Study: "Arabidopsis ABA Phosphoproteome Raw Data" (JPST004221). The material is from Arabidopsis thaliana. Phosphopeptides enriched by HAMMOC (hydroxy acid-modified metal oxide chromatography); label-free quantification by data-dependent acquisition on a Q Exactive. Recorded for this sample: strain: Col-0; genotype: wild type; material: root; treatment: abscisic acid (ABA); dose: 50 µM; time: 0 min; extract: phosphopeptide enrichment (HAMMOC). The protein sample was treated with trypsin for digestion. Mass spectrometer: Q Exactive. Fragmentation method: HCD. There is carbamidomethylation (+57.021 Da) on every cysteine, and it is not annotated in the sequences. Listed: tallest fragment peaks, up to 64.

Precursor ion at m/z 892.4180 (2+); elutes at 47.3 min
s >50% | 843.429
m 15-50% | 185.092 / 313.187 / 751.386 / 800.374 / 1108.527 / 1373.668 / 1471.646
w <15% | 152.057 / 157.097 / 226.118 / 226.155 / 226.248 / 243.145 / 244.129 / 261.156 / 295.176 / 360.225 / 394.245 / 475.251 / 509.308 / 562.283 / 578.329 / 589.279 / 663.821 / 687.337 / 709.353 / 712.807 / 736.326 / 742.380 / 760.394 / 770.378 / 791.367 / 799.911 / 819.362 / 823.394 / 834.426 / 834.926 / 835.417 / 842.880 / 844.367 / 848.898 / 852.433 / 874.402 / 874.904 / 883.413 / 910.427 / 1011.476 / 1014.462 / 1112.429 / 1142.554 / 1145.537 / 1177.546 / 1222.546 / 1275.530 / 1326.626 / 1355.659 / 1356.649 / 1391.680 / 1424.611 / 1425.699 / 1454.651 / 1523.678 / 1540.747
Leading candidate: SPKPVS[+79.9663]PTSNFSDVNK
Conf.: confident, 99%
Theoretical neutral mass: 1782.8189 Da
Mass error: +1.4 ppm
Matched intensity: 87%
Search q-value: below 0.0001
What each peak is: 157.097 a2 | 185.092 b2 | 226.155 internal PK | 243.145 y2-H2O | 244.129 y2-NH3 | 261.156 y2 | 295.176 b3-H2O | 313.187 b3 | 360.225 y3 | 475.251 y4 | 509.308 b5 | 562.283 y5 | 578.329 b6-H3PO4 | 589.279 y11-H3PO4++ | 663.821 b13-H3PO4++ | 687.337 y13-H3PO4++ | 709.353 y6 | 712.807 b13++ | 736.326 y13++ | 751.386 y14-H3PO4++ | 770.378 b15-H3PO4++ | 791.367 y14-H2O++ | 799.911 y15-H3PO4++ | 800.374 y14++ | 819.362 b15++ | 823.394 y7 | 843.429 precursor-H3PO4++ | 848.898 y15++ | 874.402 b8 | 883.413 precursor-H2O++ | 910.427 y8 | 1011.476 y9 | 1108.527 y10 | 1177.546 y11-H3PO4 | 1222.546 b11 | 1275.530 y11 | 1326.626 b13-H3PO4 | 1373.668 y13-H3PO4 | 1424.611 b13 | 1425.699 b14-H3PO4 | 1471.646 y13 | 1523.678 b14